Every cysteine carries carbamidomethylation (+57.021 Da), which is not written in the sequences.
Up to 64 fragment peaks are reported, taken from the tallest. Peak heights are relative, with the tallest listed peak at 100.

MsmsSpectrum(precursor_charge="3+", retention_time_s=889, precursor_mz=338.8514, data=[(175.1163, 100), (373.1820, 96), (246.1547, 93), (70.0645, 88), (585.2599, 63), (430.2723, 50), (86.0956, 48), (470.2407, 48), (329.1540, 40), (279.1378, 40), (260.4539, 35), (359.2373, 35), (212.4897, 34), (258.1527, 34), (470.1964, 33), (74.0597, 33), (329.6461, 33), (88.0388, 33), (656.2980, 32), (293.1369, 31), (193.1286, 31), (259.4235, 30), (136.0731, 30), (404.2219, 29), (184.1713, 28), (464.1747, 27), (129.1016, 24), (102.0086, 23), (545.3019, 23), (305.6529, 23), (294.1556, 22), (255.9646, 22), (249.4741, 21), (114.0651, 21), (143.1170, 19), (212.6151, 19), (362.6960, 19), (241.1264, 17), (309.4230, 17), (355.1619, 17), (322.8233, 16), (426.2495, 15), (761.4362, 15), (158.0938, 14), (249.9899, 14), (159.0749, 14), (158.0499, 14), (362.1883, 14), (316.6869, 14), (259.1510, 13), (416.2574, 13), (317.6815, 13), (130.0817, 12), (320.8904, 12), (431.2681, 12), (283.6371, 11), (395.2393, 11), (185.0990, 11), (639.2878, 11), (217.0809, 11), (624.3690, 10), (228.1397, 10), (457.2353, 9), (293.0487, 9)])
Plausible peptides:
1. TRDPDALAR - secure, 99%
Modified residues: none | Elemental formula: C41H71N15O15 | Monoisotopic mass: 1013.5254 Da | Explained intensity: 48% | Backbone bonds with an ion: 7 of 8 | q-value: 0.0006 | Protein: 4-alpha-glucanotransferase (malQ, M0J7K4) | Organism: Haloferax mediterranei | Order not shown by the fragments: T1-R2
Ions assigned:
- 70.0645: imm. P
- 74.0597: a1
- 86.0956: imm. L/I
- 88.0388: imm. D
- 158.0938: y1-NH3
- 175.1163: y1
- 241.1264: b2-NH3
- 246.1547: y2
- 258.1527: b2
- 293.1369: b5++
- 359.2373: y3
- 373.1820: b3
- 430.2723: y4
- 470.2407: b4
- 545.3019: y5
- 585.2599: b5
- 656.2980: b6

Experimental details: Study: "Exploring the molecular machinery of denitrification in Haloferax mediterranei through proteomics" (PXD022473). This one is from Haloferax mediterranei ATCC 33500. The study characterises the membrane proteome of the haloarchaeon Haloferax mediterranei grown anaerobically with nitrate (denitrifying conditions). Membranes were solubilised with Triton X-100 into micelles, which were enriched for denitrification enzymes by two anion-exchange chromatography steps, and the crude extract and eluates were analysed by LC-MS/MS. Experimental condition: strain: R-4 (ATCC 33500); material: membrane fraction (detergent micelles); genotype: wild type; treatment: anaerobic with 50 mM nitrate (denitrifying); time: 6 days anaerobic incubation; medium: 20% salt water with 0.5% yeast extract; extract: Triton X-100 solubilised membrane proteins; method: reversed-phase peptide LC, positive ESI QTOF, Auto MS/MS. Proteins were subjected to digestion with trypsin. Precursors were fragmented using CID.